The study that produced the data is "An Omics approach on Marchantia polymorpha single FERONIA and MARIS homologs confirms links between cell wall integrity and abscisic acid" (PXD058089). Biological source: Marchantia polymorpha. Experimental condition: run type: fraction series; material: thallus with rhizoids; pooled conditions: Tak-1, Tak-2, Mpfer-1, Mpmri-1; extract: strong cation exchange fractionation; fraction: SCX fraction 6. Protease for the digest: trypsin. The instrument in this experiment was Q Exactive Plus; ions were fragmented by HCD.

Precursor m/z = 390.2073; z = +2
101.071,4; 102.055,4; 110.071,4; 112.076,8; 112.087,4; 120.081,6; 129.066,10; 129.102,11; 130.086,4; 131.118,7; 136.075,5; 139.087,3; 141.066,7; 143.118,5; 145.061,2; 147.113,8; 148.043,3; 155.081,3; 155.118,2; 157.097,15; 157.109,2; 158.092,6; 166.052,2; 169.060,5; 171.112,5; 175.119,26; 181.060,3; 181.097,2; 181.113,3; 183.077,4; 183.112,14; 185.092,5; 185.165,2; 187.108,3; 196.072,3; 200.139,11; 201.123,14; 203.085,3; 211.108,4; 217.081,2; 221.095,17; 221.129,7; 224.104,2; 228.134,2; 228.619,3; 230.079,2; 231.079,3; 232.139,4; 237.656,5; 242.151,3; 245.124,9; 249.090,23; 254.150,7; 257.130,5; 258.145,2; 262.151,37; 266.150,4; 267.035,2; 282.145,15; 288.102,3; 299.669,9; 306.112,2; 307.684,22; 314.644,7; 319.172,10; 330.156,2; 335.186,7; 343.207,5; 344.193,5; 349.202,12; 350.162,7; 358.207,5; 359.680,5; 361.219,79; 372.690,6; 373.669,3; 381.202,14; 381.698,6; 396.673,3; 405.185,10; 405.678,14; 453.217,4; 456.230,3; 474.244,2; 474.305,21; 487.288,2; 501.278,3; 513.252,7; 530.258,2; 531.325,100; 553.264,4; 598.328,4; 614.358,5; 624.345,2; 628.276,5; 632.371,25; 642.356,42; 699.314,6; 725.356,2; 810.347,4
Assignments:
  175.119 y1 +R
  262.151 y2 +S
  361.219 y3 +V
  474.305 y4 +I
  237.656 y4²⁺
  531.325 y5 +G
  632.371 y6 +T
  249.090 b2 +M(+15.99)T
  306.112 b3 +G
  157.109 y1-H2O
  158.092 y1-NH3
  245.124 y2-NH3
  343.207 y3-H2O
  344.193 y3-NH3
  614.358 y6-H2O
  307.684 y6-H2O²⁺
  185.092 b2-CH4SO
  231.079 b2-H2O
  288.102 b3-H2O
  221.095 a2
  358.207 p-CH4SO²⁺
  381.202 p-H2O²⁺
  381.698 p-NH3²⁺
  143.118 int. GI-CO
  171.112 int. GI
  187.108 int. VS
  112.087 immonium R-NH3
Peptide call: M(+15.99)TGIVSR
Match confidence: 99%
Modifications: oxidation on M1
Molecular formula: C31H58N10O11S
Monoisotopic mass: 778.4007 Da
Precursor mass error: -0.9 ppm
Bonds covered: 6 of 6
Taxon: Marchantia polymorpha
Measured neutral mass: 778.400 Da